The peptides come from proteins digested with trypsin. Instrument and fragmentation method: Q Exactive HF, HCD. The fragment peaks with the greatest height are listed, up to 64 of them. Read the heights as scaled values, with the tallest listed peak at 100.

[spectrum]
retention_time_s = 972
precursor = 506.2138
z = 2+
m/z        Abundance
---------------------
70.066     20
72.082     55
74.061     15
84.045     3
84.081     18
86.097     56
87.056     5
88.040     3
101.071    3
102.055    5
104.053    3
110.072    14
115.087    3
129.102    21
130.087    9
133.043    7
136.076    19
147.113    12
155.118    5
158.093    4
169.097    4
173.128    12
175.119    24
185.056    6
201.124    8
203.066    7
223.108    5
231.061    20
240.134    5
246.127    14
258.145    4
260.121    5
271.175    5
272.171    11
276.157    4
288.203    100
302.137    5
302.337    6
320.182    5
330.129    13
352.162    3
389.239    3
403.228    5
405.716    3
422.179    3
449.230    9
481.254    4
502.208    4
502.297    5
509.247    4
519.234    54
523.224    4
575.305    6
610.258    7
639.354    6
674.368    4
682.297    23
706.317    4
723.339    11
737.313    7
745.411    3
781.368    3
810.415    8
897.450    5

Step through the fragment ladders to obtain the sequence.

Charge 2+ and m/z 506.2138 put the neutral mass of the precursor at 1010.413 Da.

y series read C-terminus first; origin at water plus a proton (19.018):
y1 175.119: +156.101 = R
y3 422.179: +247.060 = a gap, perhaps C(+57.02) + S
y4 519.234: +97.055 = P
y5 682.297: +163.063 = Y
y6 781.368: +99.071 = V
Difference between MH+ and the last y ion: 230.05 = maybe D + D

b series, reading in from the N-terminus, initial value a proton (1.007):
b2 231.061: +230.054 = maybe D + D
b3 330.129: +99.068 = V

So far the sequence reads {230.054}VYP{247.060}R, with masses in place of the unread parts.

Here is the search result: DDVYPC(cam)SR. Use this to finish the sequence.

230.054 = DD (calculated 230.054)
247.060 = C(cam)S (calculated 247.063)
Whole peptide: calculated 1010.413 Da, measured 1010.413.

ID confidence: high
Peak labels: imm. P (70.066), imm. V (72.082), a1 (88.040), imm. C(cam) (133.043), imm. Y (136.076), y1-17 (158.093), y1 (175.119), a2 (203.066), b2 (231.061), y4^2+ (260.121), a3 (302.137), b3 (330.129), y3 (422.179), y4-17 (502.208), y4 (519.234), y5 (682.297), y6 (781.368)
Likely also present: LSGNHVDIR [z=2] - b2 (201.124), b3 (258.145), y2 (288.203), y3 (403.228), y4 (502.297), b5 (509.247), y5 (639.354), b7 (723.339), y8 (897.450)